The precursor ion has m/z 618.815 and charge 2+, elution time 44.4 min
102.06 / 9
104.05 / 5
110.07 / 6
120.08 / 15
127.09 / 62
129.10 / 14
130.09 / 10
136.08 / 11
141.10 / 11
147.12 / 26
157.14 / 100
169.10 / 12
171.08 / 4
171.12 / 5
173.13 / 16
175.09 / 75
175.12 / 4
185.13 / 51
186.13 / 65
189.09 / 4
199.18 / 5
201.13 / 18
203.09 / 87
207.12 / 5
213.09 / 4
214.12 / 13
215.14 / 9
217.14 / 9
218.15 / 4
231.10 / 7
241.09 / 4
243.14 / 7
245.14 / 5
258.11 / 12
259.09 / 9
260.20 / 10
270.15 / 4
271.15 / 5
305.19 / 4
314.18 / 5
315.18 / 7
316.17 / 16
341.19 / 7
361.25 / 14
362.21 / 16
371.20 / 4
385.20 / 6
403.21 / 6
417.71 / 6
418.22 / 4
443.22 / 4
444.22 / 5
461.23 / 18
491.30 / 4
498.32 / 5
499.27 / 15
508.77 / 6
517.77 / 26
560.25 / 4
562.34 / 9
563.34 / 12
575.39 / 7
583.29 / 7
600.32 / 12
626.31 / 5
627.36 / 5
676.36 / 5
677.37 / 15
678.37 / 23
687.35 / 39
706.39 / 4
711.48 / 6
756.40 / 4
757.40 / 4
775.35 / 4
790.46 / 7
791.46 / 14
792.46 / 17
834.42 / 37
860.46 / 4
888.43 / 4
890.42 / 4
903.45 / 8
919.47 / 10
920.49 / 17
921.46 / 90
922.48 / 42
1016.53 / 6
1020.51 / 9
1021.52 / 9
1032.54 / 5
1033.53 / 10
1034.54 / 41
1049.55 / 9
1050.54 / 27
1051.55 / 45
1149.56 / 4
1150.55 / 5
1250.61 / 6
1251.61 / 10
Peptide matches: {"AMLSFSTHGSAK": "99%"}
PTMs: none | Elemental formula: C53H85N15O17S | Theoretical neutral mass: 1235.5969 Da | Share of listed intensity explained: 41% | Bond coverage: 11 of 11 | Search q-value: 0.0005 | Protein match: Phosphate acetyltransferase (pta, A0A1D2L2U4) | Location: 199-210 | Species: Brochothrix thermosphacta | Measured neutral mass: 1235.615 Da | Order not shown by the fragments: none
Fragment assignments: y1 at 147.12 | y2 at 218.15 | y3 at 305.19 | y4 at 362.21 | y5 at 499.27 | y6 at 600.32 | y7 at 687.35 | y8 at 834.42 | y8²⁺ at 417.71 | y9 at 921.46 | y9²⁺ at 461.23 | y10 at 1034.54 | y10²⁺ at 517.77 | y11²⁺ at 583.29 | b2 at 203.09 | b3 at 316.17 | b4 at 403.21 | y1-H2O at 129.10 | y1-NH3 at 130.09 | y2-NH3 at 201.13 | y9-H2O at 903.45 | y10-H2O at 1016.53 | y10-H2O²⁺ at 508.77 | b4-H2O at 385.20 | a2 at 175.09 | imm(M) at 104.05 | imm(H) at 110.07 | imm(F) at 120.08

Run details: Experimental condition: material: bacterial cells; medium: meat simulation medium; time: exponential growth phase. Proteolysis: trypsin. Acquisition details: instrument Q Exactive HF-X, fragmentation HCD.